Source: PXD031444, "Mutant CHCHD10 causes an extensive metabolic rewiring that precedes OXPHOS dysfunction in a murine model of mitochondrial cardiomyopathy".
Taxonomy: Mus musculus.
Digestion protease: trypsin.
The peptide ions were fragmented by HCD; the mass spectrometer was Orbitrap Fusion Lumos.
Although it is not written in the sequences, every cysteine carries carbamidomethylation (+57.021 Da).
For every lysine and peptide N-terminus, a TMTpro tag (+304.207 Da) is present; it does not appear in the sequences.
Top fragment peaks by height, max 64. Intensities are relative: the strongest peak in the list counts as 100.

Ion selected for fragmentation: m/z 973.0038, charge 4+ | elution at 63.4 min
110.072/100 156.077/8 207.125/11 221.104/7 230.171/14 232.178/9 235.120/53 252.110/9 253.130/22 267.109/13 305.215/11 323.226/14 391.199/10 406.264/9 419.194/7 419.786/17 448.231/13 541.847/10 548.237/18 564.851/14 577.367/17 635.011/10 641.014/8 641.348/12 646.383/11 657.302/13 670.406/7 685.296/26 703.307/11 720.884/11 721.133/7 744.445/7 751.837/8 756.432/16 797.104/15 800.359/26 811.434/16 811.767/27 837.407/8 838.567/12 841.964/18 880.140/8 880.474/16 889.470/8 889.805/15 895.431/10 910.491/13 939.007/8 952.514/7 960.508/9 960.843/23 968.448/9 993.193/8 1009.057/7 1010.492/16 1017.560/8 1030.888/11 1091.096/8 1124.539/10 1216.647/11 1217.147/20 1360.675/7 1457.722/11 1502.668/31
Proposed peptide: TKPFAWGDGNHTLFHNPHVNPLPTGYEHP - 99%
Mods: only the fixed ones | Formula: C168[13C]14H260N44[15N]4O47 | Theoretical neutral mass: 3887.9782 Da | Mass error: +2.0 ppm | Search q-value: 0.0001
Fragment ions: 110.072 is Imm-H, 235.120 is y2-H2O, 252.110 is internal-NH, 253.130 is y2, 267.109 is internal-EH, 305.215 is tag ion, 406.264 is b1, 419.194 is internal-PTGY, 419.786 is b2^2, 448.231 is internal-NPHV, 541.847 is b4^2, 548.237 is internal-PTGYE, 577.367 is b5^2, 641.014 is b12^3, 641.348 is b12^3 isotope, 670.406 is b6^2, 685.296 is y6-H2O, 703.307 is y6, 756.432 is b8^2, 800.359 is y7, 811.434 is b16^3, 811.767 is b16^3 isotope, 838.567 is b2, 841.964 is b10^2, 889.470 is b18^3, 889.805 is b18^3 isotope, 895.431 is y8-H2O, 910.491 is b11^2, 960.508 is b20^3, 960.843 is b20^3 isotope, 1010.492 is y9, 1017.560 is b13^2, 1091.096 is b14^2, 1124.539 is y10, 1216.647 is b16^2, 1217.147 is b16^2 isotope, 1360.675 is y12, 1457.722 is y13